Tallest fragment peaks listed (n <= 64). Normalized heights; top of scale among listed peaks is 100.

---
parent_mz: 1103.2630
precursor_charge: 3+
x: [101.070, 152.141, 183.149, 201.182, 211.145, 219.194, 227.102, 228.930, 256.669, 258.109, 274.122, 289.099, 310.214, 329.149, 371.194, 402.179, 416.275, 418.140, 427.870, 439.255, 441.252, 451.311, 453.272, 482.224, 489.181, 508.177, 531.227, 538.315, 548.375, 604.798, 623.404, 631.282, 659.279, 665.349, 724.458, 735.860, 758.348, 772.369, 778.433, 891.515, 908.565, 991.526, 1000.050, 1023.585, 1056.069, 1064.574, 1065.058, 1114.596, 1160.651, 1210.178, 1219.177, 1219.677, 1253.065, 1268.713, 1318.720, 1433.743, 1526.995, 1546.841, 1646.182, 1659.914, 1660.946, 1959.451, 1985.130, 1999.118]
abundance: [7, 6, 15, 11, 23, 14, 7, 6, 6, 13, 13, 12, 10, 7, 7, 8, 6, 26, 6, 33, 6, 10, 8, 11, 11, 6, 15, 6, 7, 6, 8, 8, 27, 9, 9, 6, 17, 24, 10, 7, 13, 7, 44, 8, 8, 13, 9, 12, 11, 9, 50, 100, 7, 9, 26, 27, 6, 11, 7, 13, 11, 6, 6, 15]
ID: IC(cam)QEAGLVPIVEPEILIDGTHDLATTAK(itraq8), confident, 99%
Modifications: carbamidomethylation on C2 and an iTRAQ 8-plex tag on K28 | Molecular formula: C139[13C]7H243N36[15N]O47S | Share of listed intensity explained: 73% | Bonds covered: 18 of 27 | From protein: Fructose-bisphosphate aldolase (FbaC5, B7GE67) | Taxon: Phaeodactylum tricornutum | Precursor neutral mass: 3306.767 Da
Assignments: {"y20 2+ iso1": 1219.677, "y20 2+": 1219.177, "y16 2+": 1000.050, "int(PIVE)": 439.255, "b6": 659.279, "y11": 1433.743, "y10": 1318.720, "int(C(cam)QE)": 418.140, "b7": 772.369, "int(PI)": 211.145, "int(PI-CO)": 183.149, "b4": 531.227, "y16": 1999.118, "b2": 274.122, "y6": 908.565, "y13": 1659.914, "y17 2+": 1064.574, "int(QE)": 258.109, "y12": 1546.841, "y8": 1160.651, "y1": 451.311, "int(LVP)": 310.214, "y21 2+": 1268.713, "y4": 724.458, "int(PIVEPE)": 665.349, "y20-H2O 2+": 1210.178, "y3": 623.404, "a6": 631.282, "b3": 402.179, "y7": 1023.585, "y17-NH3 2+": 1056.069, "int(PEIL)": 453.272, "int(EP)": 227.102, "imm. Q": 101.070, "int(EAGL)": 371.194, "y16-NH3 2+": 991.526}

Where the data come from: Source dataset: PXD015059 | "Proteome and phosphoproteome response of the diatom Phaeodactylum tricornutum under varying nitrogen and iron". Taxon: Phaeodactylum tricornutum. Recorded for this sample: material: cells. Digestion of the proteins employed trypsin. The data come from LTQ Orbitrap Velos.